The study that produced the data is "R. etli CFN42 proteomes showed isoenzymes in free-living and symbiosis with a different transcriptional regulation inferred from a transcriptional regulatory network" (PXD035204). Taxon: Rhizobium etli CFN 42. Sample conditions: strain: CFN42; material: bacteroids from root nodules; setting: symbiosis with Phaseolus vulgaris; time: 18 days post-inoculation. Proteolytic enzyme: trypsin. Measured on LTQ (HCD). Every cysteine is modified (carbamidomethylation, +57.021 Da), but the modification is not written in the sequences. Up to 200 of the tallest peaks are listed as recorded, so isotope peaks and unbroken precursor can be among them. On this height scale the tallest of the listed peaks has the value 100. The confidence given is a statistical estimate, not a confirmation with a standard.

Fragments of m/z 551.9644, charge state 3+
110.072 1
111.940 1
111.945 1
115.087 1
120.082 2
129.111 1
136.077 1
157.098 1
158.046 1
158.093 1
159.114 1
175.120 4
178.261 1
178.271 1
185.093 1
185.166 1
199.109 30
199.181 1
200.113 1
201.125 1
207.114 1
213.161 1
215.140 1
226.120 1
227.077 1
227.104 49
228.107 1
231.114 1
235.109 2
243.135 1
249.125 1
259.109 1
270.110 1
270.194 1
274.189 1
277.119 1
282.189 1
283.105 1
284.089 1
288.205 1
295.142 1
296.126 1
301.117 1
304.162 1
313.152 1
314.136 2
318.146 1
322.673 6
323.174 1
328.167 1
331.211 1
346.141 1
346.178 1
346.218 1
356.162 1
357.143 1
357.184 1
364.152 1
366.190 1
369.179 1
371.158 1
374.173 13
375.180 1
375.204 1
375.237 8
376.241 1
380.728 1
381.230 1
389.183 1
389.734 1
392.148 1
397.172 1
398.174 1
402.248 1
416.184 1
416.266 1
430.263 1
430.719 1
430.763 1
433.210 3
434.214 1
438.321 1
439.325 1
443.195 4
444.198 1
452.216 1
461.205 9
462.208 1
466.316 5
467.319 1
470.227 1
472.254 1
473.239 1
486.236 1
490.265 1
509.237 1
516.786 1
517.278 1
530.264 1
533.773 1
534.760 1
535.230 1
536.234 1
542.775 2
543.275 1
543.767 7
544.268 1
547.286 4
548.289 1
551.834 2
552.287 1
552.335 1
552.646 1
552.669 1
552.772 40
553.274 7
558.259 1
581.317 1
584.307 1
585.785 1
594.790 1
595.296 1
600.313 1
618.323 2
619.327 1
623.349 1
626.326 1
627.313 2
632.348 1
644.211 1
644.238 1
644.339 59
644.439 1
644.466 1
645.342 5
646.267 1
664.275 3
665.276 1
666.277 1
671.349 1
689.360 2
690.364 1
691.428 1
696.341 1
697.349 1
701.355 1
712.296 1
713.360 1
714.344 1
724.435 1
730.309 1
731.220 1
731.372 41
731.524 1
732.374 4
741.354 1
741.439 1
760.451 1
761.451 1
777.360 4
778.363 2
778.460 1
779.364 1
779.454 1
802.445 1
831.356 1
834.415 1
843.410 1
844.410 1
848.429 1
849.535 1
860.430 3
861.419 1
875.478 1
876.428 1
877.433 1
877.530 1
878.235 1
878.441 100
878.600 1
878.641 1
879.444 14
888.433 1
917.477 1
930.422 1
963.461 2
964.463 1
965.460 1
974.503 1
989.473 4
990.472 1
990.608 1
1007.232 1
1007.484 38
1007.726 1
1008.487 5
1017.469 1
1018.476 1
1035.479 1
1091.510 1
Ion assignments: 175.120 -> y1; 304.162 -> y2; 375.204 -> y3; 535.230 -> y4; 664.275 -> y5; 777.360 -> y6; 389.183 -> y6²⁺; 876.428 -> y7; 963.461 -> y8; 594.790 -> y10²⁺; 270.194 -> b2; 466.316 -> b4; 282.189 -> b5²⁺; 691.428 -> b6; 346.218 -> b6²⁺; 778.460 -> b7; 389.734 -> b7²⁺; 877.530 -> b8; 990.608 -> b9; 158.093 -> y1-NH3; 646.267 -> y5-H2O; 585.785 -> y10-H2O²⁺; 760.451 -> b7-H2O; 380.728 -> b7-H2O²⁺; 430.263 -> b8-H2O²⁺; 438.321 -> a4; 849.535 -> a8; 381.230 -> b7-H2O²⁺ 13C; 430.763 -> b8-H2O²⁺ 13C; 439.325 -> a4 13C; 467.319 -> b4 13C; 536.234 -> y4 13C; 595.296 -> y10²⁺ 13C; 665.276 -> y5 13C; 666.277 -> y5 13C2; 761.451 -> b7-H2O 13C; 778.363 -> y6 13C; 779.364 -> y6 13C2; 877.433 -> y7 13C; 964.463 -> y8 13C; 965.460 -> y8 13C2
Assignment: RLPVPQSVLECAER, 0.99
Elemental formula: C70H120N22O22S; Theoretical neutral mass: 1652.8668 Da; Error: +2.7 ppm; Intensity explained: 7%; Protein match: ADP-ribose pyrophosphatase protein, mutT/nudiX family (RHE_CH01407, Q2KAC6); Protein positions: 168-181; Neutral mass: 1652.871 Da; Residues the ladder does not order: R1-L2, P3-V4